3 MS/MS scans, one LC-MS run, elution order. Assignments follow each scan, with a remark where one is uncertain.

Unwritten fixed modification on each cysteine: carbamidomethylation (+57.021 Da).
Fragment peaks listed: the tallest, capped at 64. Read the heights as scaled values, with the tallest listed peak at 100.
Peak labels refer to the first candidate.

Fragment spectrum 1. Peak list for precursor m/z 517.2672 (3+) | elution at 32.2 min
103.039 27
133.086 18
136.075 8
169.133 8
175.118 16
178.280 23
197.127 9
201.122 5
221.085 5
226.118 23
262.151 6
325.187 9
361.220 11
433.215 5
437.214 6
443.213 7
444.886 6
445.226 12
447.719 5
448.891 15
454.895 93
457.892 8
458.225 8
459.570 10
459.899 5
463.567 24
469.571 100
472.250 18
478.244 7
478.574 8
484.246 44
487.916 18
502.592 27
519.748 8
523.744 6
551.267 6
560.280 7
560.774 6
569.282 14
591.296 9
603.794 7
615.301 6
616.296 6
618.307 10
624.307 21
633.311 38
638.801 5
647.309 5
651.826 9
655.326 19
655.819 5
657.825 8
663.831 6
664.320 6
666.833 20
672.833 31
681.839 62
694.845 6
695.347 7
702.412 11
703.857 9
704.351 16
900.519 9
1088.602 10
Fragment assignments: no ion series assigned
Assignment: none found

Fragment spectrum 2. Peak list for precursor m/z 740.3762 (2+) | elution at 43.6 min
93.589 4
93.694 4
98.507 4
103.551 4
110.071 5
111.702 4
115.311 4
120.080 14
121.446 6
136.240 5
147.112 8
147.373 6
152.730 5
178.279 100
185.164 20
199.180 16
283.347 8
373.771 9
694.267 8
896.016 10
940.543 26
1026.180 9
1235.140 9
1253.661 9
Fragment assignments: no ion series assigned
Assignment: unassigned

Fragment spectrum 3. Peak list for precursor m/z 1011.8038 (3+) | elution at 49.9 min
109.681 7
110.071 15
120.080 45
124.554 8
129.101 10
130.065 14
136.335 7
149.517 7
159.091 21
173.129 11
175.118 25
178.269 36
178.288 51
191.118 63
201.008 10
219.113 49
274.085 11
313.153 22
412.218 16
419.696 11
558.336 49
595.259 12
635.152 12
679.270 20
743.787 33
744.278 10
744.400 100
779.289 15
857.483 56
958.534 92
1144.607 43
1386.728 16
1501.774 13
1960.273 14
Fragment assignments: no ion series assigned
Assignment: unknown

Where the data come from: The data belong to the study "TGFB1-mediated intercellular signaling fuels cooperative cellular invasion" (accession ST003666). The sample comes from Homo sapiens. The study asks how leader and follower cell subpopulations, isolated from a collectively invading cancer cell population by image-guided selection (SaGA), communicate during cooperative invasion. Conditioned media from the two subpopulations were compared by label-free proteomics to define differences in their secreted proteins. Sample conditions: material: conditioned medium; strain: leader subpopulation. The digestion used trypsin. Fragmentation: HCD; instrument: Thermo Orbitrap Fusion Lumos Tribrid.